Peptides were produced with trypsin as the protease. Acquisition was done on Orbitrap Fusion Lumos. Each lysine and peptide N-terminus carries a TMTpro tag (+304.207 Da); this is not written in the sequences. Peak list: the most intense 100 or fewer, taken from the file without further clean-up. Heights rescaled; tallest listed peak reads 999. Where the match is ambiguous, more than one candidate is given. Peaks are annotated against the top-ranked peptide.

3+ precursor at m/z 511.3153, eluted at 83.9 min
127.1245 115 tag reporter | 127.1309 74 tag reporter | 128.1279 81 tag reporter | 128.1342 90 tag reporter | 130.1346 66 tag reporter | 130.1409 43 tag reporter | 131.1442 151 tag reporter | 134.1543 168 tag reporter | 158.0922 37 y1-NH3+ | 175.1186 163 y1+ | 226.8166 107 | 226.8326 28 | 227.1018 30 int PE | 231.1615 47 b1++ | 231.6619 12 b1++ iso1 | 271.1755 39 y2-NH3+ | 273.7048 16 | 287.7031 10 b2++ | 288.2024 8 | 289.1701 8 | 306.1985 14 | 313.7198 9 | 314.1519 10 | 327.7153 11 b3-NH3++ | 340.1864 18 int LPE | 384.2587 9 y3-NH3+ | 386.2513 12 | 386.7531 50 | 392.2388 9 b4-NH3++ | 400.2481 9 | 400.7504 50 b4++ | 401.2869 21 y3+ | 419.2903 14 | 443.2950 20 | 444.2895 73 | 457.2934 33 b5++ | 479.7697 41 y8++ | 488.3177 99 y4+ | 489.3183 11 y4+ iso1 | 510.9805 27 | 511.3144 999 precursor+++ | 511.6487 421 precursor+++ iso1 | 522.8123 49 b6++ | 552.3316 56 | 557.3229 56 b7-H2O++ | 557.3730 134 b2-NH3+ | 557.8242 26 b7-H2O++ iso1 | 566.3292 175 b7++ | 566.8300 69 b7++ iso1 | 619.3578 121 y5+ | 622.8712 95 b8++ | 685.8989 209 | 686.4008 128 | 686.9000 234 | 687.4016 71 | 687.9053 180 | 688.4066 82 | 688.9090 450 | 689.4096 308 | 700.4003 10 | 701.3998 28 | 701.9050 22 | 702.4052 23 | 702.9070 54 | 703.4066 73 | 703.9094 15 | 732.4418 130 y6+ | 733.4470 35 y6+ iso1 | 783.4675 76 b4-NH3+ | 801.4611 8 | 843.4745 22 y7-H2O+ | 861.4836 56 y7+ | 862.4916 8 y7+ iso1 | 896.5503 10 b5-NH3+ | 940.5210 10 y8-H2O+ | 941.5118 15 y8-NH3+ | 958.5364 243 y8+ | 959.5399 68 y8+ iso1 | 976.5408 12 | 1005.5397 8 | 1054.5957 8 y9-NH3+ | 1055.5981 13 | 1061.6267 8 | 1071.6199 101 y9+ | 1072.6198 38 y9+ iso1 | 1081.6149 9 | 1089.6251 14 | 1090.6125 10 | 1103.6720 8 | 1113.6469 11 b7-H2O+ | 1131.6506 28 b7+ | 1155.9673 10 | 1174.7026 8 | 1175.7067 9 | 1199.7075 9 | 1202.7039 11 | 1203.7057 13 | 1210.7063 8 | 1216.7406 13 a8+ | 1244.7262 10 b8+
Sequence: RLPELMSLLR, probability 99%
Mods: only the fixed ones; Chemical formula: C62[13C]7H123N17[15N]2O17S; Intensity explained: 64%; Cleavages seen: 9 of 9; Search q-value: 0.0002; Order taken from the database: none